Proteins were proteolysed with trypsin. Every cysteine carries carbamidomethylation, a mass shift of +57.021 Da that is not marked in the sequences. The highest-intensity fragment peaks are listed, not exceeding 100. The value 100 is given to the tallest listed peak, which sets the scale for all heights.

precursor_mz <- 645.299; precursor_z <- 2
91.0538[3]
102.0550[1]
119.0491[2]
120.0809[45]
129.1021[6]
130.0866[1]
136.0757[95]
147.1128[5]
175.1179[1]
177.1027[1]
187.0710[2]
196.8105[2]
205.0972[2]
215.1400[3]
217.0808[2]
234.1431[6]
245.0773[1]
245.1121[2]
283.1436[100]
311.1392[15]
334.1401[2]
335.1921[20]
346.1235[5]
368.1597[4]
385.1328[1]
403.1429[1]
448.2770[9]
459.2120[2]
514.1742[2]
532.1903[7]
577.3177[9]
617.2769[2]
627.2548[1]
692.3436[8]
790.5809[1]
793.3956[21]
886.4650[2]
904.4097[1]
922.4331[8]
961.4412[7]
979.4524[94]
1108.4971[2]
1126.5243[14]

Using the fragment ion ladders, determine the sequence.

The precursor ion (m/z 645.299, charge 2+) has a neutral mass of 1288.583 Da.

The y-ion series, read from the C-terminus, with a start of 19.018 (water plus a proton):
y1 147.1128: +128.0950 = K
y2 234.1431: +87.0303 = S
y3 335.1921: +101.0490 = T
y4 448.2770: +113.0849 = L/I
y5 577.3177: +129.0407 = E
y6 692.3436: +115.0259 = D
y7 793.3956: +101.0520 = T
y8 922.4331: +129.0375 = E
y9 979.4524: +57.0193 = G
y10 1126.5243: +147.0719 = F
Mass difference, last y ion to MH+: 163.07 = Y

b series, N-terminal residue first, counted from a proton (1.007):
b2 311.1392: +310.1319 = perhaps F + Y (order unknown)
b3 368.1597: +57.0205 = G

The peptide YFGETDEITSK is the match, with a theoretical mass of 1288.582 Da. Note that the steps do not separate L from I.

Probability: 0.99
Fragment assignments: a2 at 283.14, imm(Y) at 136.08, y9 at 979.45, imm(F) at 120.08, y7 at 793.40, y3 at 335.19, b2 at 311.14, y10 at 1126.52, y4 at 448.28, y5 at 577.32, y8 at 922.43, y6 at 692.34, y9-H2O at 961.44, y1-H2O at 129.10, y2 at 234.14, int. ETD at 346.12, y1 at 147.11, b3 at 368.16, int. IT at 215.14, int. FG at 205.10, int. FGE at 334.14, int. GE at 187.07, int. TD at 217.08, imm(E) at 102.06, int. DE at 245.08, y1-NH3 at 130.09, int. GETD at 403.14, int. FG-CO at 177.10